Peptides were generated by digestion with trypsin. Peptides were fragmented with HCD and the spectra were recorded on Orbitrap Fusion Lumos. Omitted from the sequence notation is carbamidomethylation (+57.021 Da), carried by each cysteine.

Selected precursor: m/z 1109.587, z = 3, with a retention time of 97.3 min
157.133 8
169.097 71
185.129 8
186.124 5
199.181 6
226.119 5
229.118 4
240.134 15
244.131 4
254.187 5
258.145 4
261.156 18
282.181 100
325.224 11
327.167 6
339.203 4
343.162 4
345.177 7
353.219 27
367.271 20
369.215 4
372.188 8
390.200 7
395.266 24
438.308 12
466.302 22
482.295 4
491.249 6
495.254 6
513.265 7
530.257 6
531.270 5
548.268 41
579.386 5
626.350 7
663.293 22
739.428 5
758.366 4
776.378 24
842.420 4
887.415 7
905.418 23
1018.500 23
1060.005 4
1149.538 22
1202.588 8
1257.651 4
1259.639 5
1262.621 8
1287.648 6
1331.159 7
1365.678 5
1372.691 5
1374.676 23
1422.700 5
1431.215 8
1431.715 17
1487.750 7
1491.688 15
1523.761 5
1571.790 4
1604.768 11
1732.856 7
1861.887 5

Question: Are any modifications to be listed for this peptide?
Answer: No modifications to list.

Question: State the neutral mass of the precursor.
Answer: 3325.739 Da, which is the difference m/z − 1.00728 multiplied by 3.

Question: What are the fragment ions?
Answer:
261.156,y2
390.200,y3
491.249,y4
548.268,y5
663.293,y6
776.378,y7
905.418,y8
1018.500,y9
1149.538,y10
1262.621,y11
1491.688,y13
1604.768,y14
1732.856,y15
1861.887,y16
1060.005,y18^2+
1202.588,y21^2+
1287.648,y23^2+
1331.159,y24^2+
1374.676,y25^2+
1431.215,y26^2+
1487.750,y27^2+
1571.790,y29^2+
185.129,b2
282.181,b3
353.219,b4
466.302,b5
579.386,b6
244.131,y2-NH3
372.188,y3-H2O
530.257,y5-H2O
758.366,y7-H2O
887.415,y8-H2O
1365.678,y25-H2O^2+
1422.700,y26-NH3^2+
157.133,a2
254.187,a3
325.224,a4
438.308,a5
169.097,internal-AP
229.118,internal-VE
240.134,internal-APA
258.145,internal-EK
343.162,internal-LDN
345.177,internal-ISSG
395.266,internal-PALI
482.295,internal-PALIS
1431.715,y26^2+ iso1

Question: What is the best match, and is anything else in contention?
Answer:
1) IAPALISSGISVVEQEKLDNLMLELDGTENK (prob. 99%)